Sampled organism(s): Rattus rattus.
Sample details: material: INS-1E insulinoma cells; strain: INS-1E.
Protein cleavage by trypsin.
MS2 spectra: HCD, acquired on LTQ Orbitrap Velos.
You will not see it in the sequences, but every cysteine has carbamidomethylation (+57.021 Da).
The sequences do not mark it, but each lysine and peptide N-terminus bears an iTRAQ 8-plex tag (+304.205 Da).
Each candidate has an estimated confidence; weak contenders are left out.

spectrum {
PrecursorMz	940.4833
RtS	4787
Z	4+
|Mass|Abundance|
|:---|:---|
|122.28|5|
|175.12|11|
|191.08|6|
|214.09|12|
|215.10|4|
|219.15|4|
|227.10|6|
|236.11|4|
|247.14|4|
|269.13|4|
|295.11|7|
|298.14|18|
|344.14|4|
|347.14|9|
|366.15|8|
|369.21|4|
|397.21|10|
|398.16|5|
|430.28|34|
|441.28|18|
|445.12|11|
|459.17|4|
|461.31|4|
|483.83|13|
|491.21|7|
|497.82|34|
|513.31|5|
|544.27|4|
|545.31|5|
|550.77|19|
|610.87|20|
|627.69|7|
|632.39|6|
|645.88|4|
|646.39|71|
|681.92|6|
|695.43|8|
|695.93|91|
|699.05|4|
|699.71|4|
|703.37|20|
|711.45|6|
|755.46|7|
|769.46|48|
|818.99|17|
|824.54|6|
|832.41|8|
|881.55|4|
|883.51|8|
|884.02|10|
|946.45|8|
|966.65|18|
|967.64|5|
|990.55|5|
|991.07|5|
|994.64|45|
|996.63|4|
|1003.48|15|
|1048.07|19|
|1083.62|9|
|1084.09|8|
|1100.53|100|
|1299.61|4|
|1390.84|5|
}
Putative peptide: RLHLGIPEAVFVEDVDAFM(ox)AQPGNESADAALR
Probability: 0.99
Mods: oxidation on M19
Theoretical neutral mass: 3757.9041 Da
Intensity explained: 86%
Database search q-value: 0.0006
Measured neutral mass: 3757.904 Da
Stretches of unproven order: L2-H3, P7-E8, A17-Q21, S26-D28, A29-L31
Marked peaks: 1100.53 (y11); 695.93 (b10²⁺); 646.39 (b9²⁺); 769.46 (b11²⁺); 994.64 (b6); 430.28 (y4); 497.82 (b6²⁺); 610.87 (b8²⁺); 703.37 (y7); 550.77 (y11²⁺); 1048.07 (b16²⁺); 298.14 (internal PEA); 966.65 (a6); 441.28 (b5²⁺); 818.99 (b12²⁺); 1003.48 (y10); 175.12 (y1); 884.02 (b13²⁺ 13C); 397.21 (internal GIPE); 347.14 (internal M(ox)AQ); 883.51 (b13²⁺); 946.45 (y9); 832.41 (y8); 366.15 (internal AFM(ox)); 627.69 (b14³⁺); 491.21 (internal FVED); 295.11 (internal FM(ox)); 824.54 (b4); 227.10 (internal PE); 711.45 (b3); 967.64 (a6 13C); 513.31 (b11³⁺); 1390.84 (b10); 990.55 (b15²⁺); 398.16 (internal PGNE); 269.13 (internal PGN); 881.55 (b5); 699.05 (b16³⁺); 461.31 (b1); 219.15 (internal VF-CO); 459.17 (internal EDVD); 544.27 (internal PEAVF); 215.10 (internal DV); 344.14 (internal VED); 247.14 (internal VF)